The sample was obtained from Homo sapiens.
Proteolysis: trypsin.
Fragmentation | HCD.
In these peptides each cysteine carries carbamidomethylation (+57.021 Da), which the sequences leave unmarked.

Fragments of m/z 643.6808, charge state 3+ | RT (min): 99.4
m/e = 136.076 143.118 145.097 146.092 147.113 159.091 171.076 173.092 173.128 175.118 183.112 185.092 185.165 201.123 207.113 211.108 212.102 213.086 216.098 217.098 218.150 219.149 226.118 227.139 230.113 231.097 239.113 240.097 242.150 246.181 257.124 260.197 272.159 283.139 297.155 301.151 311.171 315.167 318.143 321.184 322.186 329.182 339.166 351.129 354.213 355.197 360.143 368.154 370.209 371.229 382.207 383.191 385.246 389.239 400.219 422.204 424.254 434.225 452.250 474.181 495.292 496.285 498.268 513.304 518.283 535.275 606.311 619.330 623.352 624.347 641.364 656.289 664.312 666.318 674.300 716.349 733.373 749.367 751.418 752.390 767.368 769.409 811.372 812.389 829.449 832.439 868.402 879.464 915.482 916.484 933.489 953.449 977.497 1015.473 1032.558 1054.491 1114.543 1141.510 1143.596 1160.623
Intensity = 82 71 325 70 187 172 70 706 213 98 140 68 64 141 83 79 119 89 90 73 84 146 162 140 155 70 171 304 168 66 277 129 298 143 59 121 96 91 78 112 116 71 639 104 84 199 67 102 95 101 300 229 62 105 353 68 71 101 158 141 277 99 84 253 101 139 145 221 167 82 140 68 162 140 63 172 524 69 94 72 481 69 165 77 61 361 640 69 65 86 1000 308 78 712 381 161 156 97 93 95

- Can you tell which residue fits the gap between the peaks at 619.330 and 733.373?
  Delta = 114.043; match: asparagine (N) (residue mass 114.043).

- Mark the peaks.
  147.11	y1 +K
260.20	y2 +L
389.24	y3 +E
518.28	y4 +E
619.33	y5 +T
733.37	y6 +N
832.44	y7 +V
933.49	y8 +T
1032.56	y9 +V
1160.62	y10 +Q
230.11	b2 +QT
301.15	b3 +A
400.22	b4 +V
513.30	b5 +L
641.36	b6 +Q
371.23	y3-H2O
716.35	y6-NH3
915.48	y8-H2O
1143.60	y10-NH3
212.10	b2-H2O
213.09	b2-NH3
283.14	b3-H2O
382.21	b4-H2O
383.19	b4-NH3
495.29	b5-H2O
623.35	b6-H2O
752.39	b7-NH3
879.46	b8-H2O
272.16	int TAV
297.16	int TVN-H2O
311.17	int QVT-H2O
315.17	int TVN
329.18	int QVT
360.14	int TEE
370.21	int LQQ
385.25	int TAVL
474.18	int NTEE
498.27	int LQQQ

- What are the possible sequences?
  QTAVLQQQVTVNTEELK (prob. 99%)

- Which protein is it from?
  Keratin, type I cytoskeletal 20 (KRT20, P35900), residues 264 to 280.

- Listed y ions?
  y1, y2, y3, y4, y5, y6, y7, y8, y9 and y10.

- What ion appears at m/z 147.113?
  Identity of m/z 147.113: y1 - the last residue (K), charge 1+.

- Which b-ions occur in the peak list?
  b2, b3, b4, b5 and b6.